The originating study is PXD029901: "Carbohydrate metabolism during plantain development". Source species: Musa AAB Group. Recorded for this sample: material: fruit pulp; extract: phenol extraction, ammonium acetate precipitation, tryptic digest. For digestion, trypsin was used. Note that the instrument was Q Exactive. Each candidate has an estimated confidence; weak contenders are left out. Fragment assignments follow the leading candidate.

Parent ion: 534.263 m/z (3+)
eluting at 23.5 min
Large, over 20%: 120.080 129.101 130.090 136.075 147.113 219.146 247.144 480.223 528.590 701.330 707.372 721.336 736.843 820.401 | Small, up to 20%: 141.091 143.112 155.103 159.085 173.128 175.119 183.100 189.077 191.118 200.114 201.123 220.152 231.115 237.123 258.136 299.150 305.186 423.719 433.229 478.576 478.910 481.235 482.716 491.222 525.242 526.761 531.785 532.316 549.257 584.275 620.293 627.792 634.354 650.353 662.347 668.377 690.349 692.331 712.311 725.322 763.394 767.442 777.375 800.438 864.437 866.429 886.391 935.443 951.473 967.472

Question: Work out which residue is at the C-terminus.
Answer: Lysine, symbol K.

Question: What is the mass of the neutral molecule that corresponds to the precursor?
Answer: The neutral mass is 1599.767 Da, from (m/z − 1.00728) × 3.

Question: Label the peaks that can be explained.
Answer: immonium F 120.080, y1-H2O 129.101, y1 147.113, y3 305.186, y10++ 526.761, p-NH3+++ 528.590, b5 549.257, y11++ 584.275, y12++ 627.792, y6 650.353, y7-NH3 690.349, y13-H2O++ 692.331, y13++ 701.330, y7 707.372, y14++ 736.843

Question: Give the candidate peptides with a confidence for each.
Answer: KAFSN(deam)GC(cam)KGPTFGTK
P(correct): 0.99
Close rivals: none

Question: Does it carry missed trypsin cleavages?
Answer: 2, C-terminal to K1 and K8.

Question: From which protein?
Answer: aminocyclopropanecarboxylate oxidase (A0A1L2FNE0), residues 144 to 158.

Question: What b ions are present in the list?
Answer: b5.